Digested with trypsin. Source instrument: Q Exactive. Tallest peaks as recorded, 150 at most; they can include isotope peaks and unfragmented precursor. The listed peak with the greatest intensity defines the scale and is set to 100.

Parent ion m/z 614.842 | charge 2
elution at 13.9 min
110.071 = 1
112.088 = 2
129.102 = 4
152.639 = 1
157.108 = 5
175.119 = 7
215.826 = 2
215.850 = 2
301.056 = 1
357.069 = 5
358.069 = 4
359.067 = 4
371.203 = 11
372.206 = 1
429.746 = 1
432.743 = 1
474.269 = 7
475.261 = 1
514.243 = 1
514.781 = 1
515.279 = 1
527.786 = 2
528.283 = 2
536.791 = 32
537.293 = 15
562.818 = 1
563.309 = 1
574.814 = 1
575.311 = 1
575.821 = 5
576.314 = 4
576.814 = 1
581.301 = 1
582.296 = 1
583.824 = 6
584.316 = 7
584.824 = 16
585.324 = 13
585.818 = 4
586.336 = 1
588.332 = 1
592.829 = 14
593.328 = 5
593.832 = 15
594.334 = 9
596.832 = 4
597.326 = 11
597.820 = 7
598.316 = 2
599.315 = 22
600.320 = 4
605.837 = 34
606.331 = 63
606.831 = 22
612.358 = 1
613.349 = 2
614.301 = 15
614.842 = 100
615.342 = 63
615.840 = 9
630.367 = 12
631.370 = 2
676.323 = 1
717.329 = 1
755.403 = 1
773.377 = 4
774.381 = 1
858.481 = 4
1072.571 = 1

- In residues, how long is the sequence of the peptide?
  Its length is 10 residues.

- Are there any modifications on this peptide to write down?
  None.

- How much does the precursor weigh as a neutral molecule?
  1227.669 Da, where the mass equals 2 times (m/z − 1.00728).

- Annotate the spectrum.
  175.12: y1 | 474.27: y4 | 630.37: y5 | 858.48: y7 | 429.75: y7(2+) | 1072.57: y9 | 536.79: y9(2+) | 371.20: b3 | 599.32: b5 | 527.79: b9(2+) | 157.11: y1-18 | 612.36: y5-18 | 528.28: y9-17(2+) | 581.30: b5-18 | 582.30: b5-17 | 605.84: precursor-18(2+) | 606.33: precursor-17(2+) | 614.84: precursor(2+) | 112.09: imm. R-17 | 372.21: b3 13C | 537.29: y9(2+) 13C | 600.32: b5 13C | 606.83: precursor-17(2+) 13C | 615.34: precursor(2+) 13C | 615.84: precursor(2+) 13C2 | 631.37: y5 13C

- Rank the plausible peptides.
  RVDLDRPTTR [high, 99%]

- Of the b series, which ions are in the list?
  b3, b5 and b9.

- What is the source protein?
  Cytochrome P450 (FRAAL4113, Q0RIB5), residues 320 to 329.

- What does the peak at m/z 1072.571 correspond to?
  At m/z 1072.571: y9, corresponding to the last 9 residues (VDLDRPTTR), charge 1+.